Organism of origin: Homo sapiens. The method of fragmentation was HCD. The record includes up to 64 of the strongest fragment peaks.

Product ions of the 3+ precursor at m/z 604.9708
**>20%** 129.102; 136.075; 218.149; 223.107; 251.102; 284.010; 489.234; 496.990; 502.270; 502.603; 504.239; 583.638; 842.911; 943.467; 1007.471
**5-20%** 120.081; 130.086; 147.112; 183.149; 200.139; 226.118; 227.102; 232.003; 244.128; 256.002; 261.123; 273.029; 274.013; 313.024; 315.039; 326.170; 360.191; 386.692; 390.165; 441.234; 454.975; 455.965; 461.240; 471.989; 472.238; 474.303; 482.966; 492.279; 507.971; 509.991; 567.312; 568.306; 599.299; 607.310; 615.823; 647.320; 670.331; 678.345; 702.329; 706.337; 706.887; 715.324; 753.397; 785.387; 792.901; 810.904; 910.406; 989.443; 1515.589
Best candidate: KDYISAKPLEM(ox)SSEAK
Estimated probability: 99%
Modifications: oxidation on M11; Monoisotopic mass: 1811.8975 Da; Backbone bonds with an ion: 9 of 15; Source protein: StAR-related lipid transfer protein 7, mitochondrial (STARD7, Q9NQZ5); Protein positions: 333-348; Taxon: Homo sapiens; Precursor neutral mass: 1811.891 Da; Order not fixed by the main ion series: Y3-I4, L9-E14
Peak identities: 129.102 -> y1-18; 130.086 -> y1-17; 136.075 -> immonium Y; 147.112 -> y1; 200.139 -> y2-18; 218.149 -> y2; 226.118 -> b2-18; 227.102 -> b2-17; 244.128 -> b2; 390.165 -> b3-17; 472.238 -> y9-64^2+; 502.270 -> b4-18; 504.239 -> y9^2+; 583.638 -> parent-64^3+; 599.299 -> parent-17^3+; 607.310 -> b5; 647.320 -> y12^2+; 678.345 -> b6; 753.397 -> y14-64^2+; 785.387 -> y14^2+; 810.904 -> y15-64^2+; 842.911 -> y15^2+; 910.406 -> y8; 943.467 -> y9-64; 989.443 -> y9-18; 1007.471 -> y9